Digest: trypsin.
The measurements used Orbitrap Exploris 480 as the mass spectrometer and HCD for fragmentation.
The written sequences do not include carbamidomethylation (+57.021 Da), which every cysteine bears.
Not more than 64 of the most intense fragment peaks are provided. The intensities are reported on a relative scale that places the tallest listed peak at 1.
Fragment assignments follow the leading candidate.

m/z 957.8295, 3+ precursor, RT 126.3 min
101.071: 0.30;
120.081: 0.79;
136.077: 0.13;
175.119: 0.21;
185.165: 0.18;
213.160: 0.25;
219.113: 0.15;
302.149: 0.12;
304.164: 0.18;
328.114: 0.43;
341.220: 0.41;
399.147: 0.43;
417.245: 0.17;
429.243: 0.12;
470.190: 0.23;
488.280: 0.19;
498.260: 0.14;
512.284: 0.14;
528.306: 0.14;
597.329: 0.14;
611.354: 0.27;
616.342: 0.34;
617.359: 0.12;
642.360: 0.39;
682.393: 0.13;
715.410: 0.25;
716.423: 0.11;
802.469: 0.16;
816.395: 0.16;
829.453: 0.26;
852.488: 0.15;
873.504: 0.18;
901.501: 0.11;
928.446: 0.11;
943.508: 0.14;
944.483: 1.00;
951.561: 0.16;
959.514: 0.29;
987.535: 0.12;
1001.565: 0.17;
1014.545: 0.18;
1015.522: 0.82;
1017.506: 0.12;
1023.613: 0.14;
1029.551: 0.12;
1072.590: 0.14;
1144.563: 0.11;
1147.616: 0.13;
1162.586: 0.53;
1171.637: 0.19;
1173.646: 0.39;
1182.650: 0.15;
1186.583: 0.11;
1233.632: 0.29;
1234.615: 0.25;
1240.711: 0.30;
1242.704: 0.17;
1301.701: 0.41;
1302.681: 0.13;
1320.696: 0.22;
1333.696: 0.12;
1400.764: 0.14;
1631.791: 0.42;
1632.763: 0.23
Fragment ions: 101.07 is Q immonium; 120.08 is F immonium; 175.12 is y1; 185.17 is a2; 213.16 is b2; 219.11 is internal AF; 302.15 is internal PGF; 304.16 is y2; 328.11 is internal PDD; 341.22 is b3; 417.25 is y3; 470.19 is internal PDDAA; 488.28 is y4; 512.28 is internal PGFPI; 611.35 is internal PGFPIV; 616.34 is y5; 642.36 is b6; 715.41 is y6; 816.40 is y15^2+; 829.45 is y7; 852.49 is b8; 944.48 is y8; 951.56 is b9; 1015.52 is y9; 1144.56 is y10-H2O; 1162.59 is y10; 1233.63 is y11; 1240.71 is b12; 1631.79 is y15
Proposed peptide: LVQPGFPIVAFAPDDAAFAN(deam)NVQALER
Assignment confidence: 95%
Next best: none in contention
Calculated monoisotopic mass: 2870.4603 Da | Bond coverage: 17 of 26 | Precursor neutral mass: 2870.467 Da